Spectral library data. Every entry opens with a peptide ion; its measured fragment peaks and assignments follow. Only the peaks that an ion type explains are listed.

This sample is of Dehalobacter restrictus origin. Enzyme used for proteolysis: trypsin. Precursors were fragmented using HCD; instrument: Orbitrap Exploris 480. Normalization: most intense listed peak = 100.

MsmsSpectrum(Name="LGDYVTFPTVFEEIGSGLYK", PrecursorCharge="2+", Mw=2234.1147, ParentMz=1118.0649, peaks=[
    (120.081, 9, "imm(F)"),
    (129.102, 7, "y(1)-18"),
    (136.076, 21, "imm(Y)"),
    (143.118, 6, "a(2)"),
    (147.113, 7, "y(1)"),
    (171.113, 12, "b(2)"),
    (201.124, 9, "internal VT"),
    (215.139, 6, "internal EI-28"),
    (243.134, 6, "internal EI"),
    (249.123, 7, "internal TF"),
    (263.139, 6, "internal YV"),
    (286.140, 39, "b(3)"),
    (336.119, 9, "internal GDY"),
    (421.208, 32, "a(4)"),
    (435.188, 17, "internal GDYV"),
    (445.243, 6, "internal VTFP"),
    (449.204, 13, "b(4)"),
    (480.280, 7, "y(4)"),
    (520.277, 16, "a(5)"),
    (548.271, 6, "b(5)"),
    (567.314, 6, "y(5)"),
    (574.288, 6, "internal PTVFE"),
    (624.335, 34, "y(6)"),
    (631.308, 8, "b(6)-18"),
    (649.319, 7, "b(6)"),
    (703.332, 14, "internal PTVFEE"),
    (737.417, 14, "y(7)"),
    (778.376, 8, "b(7)-18"),
    (866.456, 12, "y(8)"),
    (995.512, 8, "y(9)"),
    (1142.571, 27, "y(10)"),
    (1342.695, 10, "y(12)"),
    (1421.736, 6, "y(13)-18"),
    (1439.742, 100, "y(13)"),
    (1586.810, 16, "y(14)"),
    (1687.861, 20, "y(15)")
])
Confidence: confident, 99%

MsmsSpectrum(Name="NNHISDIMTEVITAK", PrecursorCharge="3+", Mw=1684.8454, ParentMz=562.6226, peaks=[
    (110.071, 12, "imm(H)"),
    (129.102, 11, "y(1)-18"),
    (130.086, 10, "y(1)-17"),
    (147.113, 18, "y(1)"),
    (197.129, 4, "internal IT-18"),
    (200.139, 3, "y(2)-18"),
    (201.124, 8, "y(2)-17"),
    (203.103, 12, "internal TE-28"),
    (205.101, 4, "internal MT-28"),
    (213.160, 4, "internal VI"),
    (215.085, 6, "internal MT-18"),
    (215.139, 3, "internal IT"),
    (218.150, 18, "y(2)"),
    (223.155, 5, "internal HI-28"),
    (229.119, 5, "internal DI"),
    (231.098, 23, "internal TE"),
    (233.096, 6, "internal MT"),
    (251.151, 8, "internal HI"),
    (296.197, 4, "internal VIT-18"),
    (314.208, 5, "internal VIT"),
    (319.198, 52, "y(3)"),
    (330.166, 20, "internal TEV"),
    (341.151, 4, "b(6)^2+"),
    (348.142, 12, "b(3)-18"),
    (349.125, 9, "b(3)-17"),
    (362.138, 4, "internal MTE"),
    (366.152, 39, "b(3)"),
    (432.281, 32, "y(4)"),
    (437.738, 6, "y(8)-18^2+"),
    (443.251, 6, "internal TEVI"),
    (451.242, 6, "a(4)"),
    (453.209, 12, "internal HISD"),
    (461.205, 3, "internal DIMT"),
    (462.209, 7, "b(4)-17"),
    (479.236, 33, "b(4)"),
    (531.349, 42, "y(5)"),
    (566.264, 10, "b(5)"),
    (569.252, 7, "b(10)-18^2+"),
    (618.787, 3, "b(11)-18^2+"),
    (642.382, 5, "y(6)-18"),
    (660.392, 34, "y(6)"),
    (663.282, 12, "b(6)-18"),
    (664.269, 19, "b(6)-17"),
    (681.294, 100, "b(6)"),
    (761.440, 72, "y(7)"),
    (766.382, 12, "a(7)"),
    (777.353, 11, "b(7)-17"),
    (794.379, 63, "b(7)"),
    (874.472, 11, "y(8)-18"),
    (892.480, 16, "y(8)"),
    (925.420, 6, "b(8)"),
    (1008.461, 3, "b(9)-18")
])
Confidence: confident, 99%

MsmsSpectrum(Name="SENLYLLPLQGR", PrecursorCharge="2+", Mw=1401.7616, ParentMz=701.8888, peaks=[
    (136.076, 66, "imm(Y)"),
    (175.119, 35, "y(1)"),
    (189.087, 12, "a(2)"),
    (217.082, 31, "b(2)"),
    (232.141, 10, "y(2)"),
    (331.125, 43, "b(3)"),
    (416.215, 10, "a(4)"),
    (444.208, 17, "b(4)"),
    (553.309, 11, "y(5)-17"),
    (570.336, 100, "y(5)"),
    (683.419, 65, "y(6)"),
    (796.502, 78, "y(7)"),
    (959.567, 85, "y(8)"),
    (1072.654, 12, "y(9)")
])
Confidence: confident, 99%

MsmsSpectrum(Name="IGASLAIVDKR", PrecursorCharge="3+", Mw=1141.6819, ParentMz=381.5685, peaks=[
    (129.066, 13, "internal GA"),
    (143.118, 9, "a(2)"),
    (157.134, 11, "internal LA-28"),
    (171.113, 15, "b(2)"),
    (173.129, 27, "internal SL-28"),
    (175.119, 26, "y(1)"),
    (185.128, 9, "internal LA"),
    (198.087, 11, "internal GAS-18"),
    (201.123, 14, "internal SL"),
    (216.098, 32, "internal GAS"),
    (254.151, 7, "internal ASL-18"),
    (272.161, 14, "internal ASL"),
    (303.214, 98, "y(2)"),
    (311.172, 16, "b(4)-18"),
    (315.700, 9, "y(5)^2+"),
    (329.183, 7, "b(4)"),
    (351.220, 12, "y(6)^2+"),
    (407.761, 9, "y(7)^2+"),
    (418.242, 20, "y(3)"),
    (451.277, 10, "y(8)^2+"),
    (515.306, 10, "y(10)^2+"),
    (517.310, 44, "y(4)"),
    (626.385, 7, "b(7)"),
    (630.393, 58, "y(5)"),
    (701.430, 100, "y(6)"),
    (814.514, 14, "y(7)"),
    (901.543, 12, "y(8)")
])
Confidence: confident, 99%

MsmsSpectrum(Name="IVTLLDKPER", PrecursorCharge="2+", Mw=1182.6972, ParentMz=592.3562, peaks=[
    (173.128, 3, "internal VT-28"),
    (175.119, 20, "y(1)"),
    (185.165, 66, "a(2)"),
    (187.144, 22, "internal TL-28"),
    (201.123, 9, "internal VT"),
    (213.160, 37, "b(2)"),
    (215.139, 15, "internal TL"),
    (229.119, 3, "internal LD"),
    (296.197, 21, "b(3)-18"),
    (314.208, 23, "b(3)"),
    (322.672, 3, "y(5)^2+"),
    (328.223, 4, "internal TLL"),
    (379.214, 13, "y(6)^2+"),
    (384.188, 3, "y(3)-17"),
    (399.297, 3, "a(4)"),
    (401.214, 20, "y(3)"),
    (409.280, 9, "b(4)-18"),
    (427.290, 5, "b(4)"),
    (435.756, 15, "y(7)^2+"),
    (443.250, 4, "internal TLLD"),
    (486.280, 40, "y(8)^2+"),
    (526.809, 3, "y(9)-18^2+"),
    (529.309, 69, "y(4)"),
    (535.814, 17, "y(9)^2+"),
    (583.352, 3, "p-18^2+"),
    (627.312, 3, "y(5)-17"),
    (644.336, 46, "y(5)"),
    (757.420, 55, "y(6)"),
    (870.504, 29, "y(7)"),
    (954.528, 5, "y(8)-17"),
    (971.551, 100, "y(8)"),
    (1070.620, 10, "y(9)")
])
Confidence: confident, 99%

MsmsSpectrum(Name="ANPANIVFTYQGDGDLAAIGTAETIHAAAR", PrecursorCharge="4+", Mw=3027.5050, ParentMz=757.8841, peaks=[
    (120.081, 55, "imm(F)"),
    (136.076, 77, "imm(Y)"),
    (169.061, 13, "b(2)-17"),
    (169.097, 22, "internal PA"),
    (175.119, 18, "y(1)"),
    (186.087, 33, "b(2)"),
    (228.134, 11, "internal NI"),
    (283.140, 32, "b(3)"),
    (292.130, 14, "internal YQ"),
    (388.231, 15, "y(4)"),
    (396.224, 24, "internal PANI"),
    (495.293, 19, "internal PANIV"),
    (525.290, 32, "y(5)"),
    (549.289, 32, "y(11)^2+"),
    (564.277, 13, "b(6)-17"),
    (581.303, 25, "b(6)"),
    (605.831, 17, "y(12)^2+"),
    (638.373, 12, "y(6)"),
    (641.346, 15, "y(13)^2+"),
    (663.346, 11, "b(7)-17"),
    (676.868, 14, "y(14)^2+"),
    (680.373, 12, "b(7)"),
    (739.422, 23, "y(7)"),
    (868.463, 24, "y(8)"),
    (905.458, 18, "y(19)^2+"),
    (939.501, 25, "y(9)"),
    (1040.552, 18, "y(10)"),
    (1097.570, 100, "y(11)"),
    (1210.654, 34, "y(12)"),
    (1281.693, 23, "y(13)"),
    (1352.731, 12, "y(14)")
])
Confidence: confident, 99%